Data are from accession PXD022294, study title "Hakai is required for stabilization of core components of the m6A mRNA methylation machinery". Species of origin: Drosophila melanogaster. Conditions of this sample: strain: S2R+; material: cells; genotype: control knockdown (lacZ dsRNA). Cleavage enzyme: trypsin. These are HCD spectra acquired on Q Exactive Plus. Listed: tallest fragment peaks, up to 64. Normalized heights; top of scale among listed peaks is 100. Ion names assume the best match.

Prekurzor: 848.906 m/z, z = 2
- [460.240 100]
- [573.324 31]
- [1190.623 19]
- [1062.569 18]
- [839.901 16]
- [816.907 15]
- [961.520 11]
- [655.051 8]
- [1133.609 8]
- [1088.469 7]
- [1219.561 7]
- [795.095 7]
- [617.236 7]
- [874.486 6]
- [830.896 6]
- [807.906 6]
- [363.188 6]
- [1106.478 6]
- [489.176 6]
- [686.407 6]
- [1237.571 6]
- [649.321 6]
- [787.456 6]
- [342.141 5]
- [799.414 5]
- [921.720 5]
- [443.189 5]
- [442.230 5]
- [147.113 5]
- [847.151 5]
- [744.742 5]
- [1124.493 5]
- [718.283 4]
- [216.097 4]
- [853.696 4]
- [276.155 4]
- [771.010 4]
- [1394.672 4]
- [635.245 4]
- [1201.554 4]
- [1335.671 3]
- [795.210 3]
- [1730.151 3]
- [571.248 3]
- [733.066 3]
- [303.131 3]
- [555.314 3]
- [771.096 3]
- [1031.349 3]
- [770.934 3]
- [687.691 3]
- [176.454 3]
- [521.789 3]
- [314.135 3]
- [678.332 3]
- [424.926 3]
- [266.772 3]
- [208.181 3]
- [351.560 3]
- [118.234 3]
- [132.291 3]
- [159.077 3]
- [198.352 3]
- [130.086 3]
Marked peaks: 147.113 is y1 | 276.155 is y2 | 363.188 is y3 | 460.240 is y4 | 573.324 is y5 | 686.407 is y6 | 787.456 is y7 | 874.486 is y8 | 961.520 is y9 | 1062.569 is y10 | 1133.609 is y11 | 1190.623 is y12 | 1394.672 is y14 | 159.077 is b2 | 216.097 is b3 | 303.131 is b4 | 635.245 is b8 | 1124.493 is b13 | 1237.571 is b14 | 130.086 is y1-NH3 | 442.230 is y4-H2O | 555.314 is y5-H2O | 342.141 is b5-H2O | 443.189 is b6-CH4SO | 489.176 is b6-H2O | 571.248 is b8-CH4SO | 617.236 is b8-H2O | 718.283 is b9-H2O | 1106.478 is b13-H2O | 1219.561 is b14-H2O | 816.907 is p-CH4SO 2+ | 839.901 is p-H2O 2+ | 314.135 is int. PSE
Top candidate: TGGSGM(+15.99)GATSSTILPSEK - firm, 99%
Modifications: oxidation on M6
Elemental formula: C68H117N19O29S
Theoretical neutral mass: 1695.7985 Da
Intensity explained: 73%
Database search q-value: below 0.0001
Protein match: LMBR1 domain-containing protein 2 homolog (CG8135, Q8MRQ4)
Organism: Drosophila melanogaster